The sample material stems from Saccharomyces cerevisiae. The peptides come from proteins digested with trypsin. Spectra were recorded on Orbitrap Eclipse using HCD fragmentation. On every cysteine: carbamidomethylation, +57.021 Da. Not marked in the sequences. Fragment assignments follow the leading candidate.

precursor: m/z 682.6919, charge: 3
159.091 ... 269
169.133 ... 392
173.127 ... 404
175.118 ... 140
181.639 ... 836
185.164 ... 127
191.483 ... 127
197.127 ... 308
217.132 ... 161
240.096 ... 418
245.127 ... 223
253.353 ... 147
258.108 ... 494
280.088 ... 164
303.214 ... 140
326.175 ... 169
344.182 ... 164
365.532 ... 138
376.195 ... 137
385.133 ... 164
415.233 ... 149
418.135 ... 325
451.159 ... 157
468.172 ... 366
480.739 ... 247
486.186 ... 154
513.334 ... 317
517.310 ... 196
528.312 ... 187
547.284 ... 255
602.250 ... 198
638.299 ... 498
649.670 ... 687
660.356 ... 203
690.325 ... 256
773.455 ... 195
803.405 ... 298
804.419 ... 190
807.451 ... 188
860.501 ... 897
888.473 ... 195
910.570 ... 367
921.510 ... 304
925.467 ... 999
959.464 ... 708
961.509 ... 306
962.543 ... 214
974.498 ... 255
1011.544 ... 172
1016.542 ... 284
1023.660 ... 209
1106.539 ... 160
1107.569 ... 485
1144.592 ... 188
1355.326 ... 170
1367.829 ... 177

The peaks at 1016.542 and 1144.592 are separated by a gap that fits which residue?
Subtraction gives 128.050, which matches the residue mass of glutamine (Q) (128.059).

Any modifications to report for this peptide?
No.

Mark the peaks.
169.133 a2
175.118 y1
197.127 b2
303.214 y2
415.233 y3-NH3
547.284 y4
649.670 y16 3+
660.356 y5
690.325 internal PPFYNA
773.455 y6
803.405 y13 2+
888.473 y7
925.467 y15 2+
1016.542 y8
1144.592 y9

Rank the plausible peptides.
{"VPPFYNAIQQDLLDEKR": "99%"}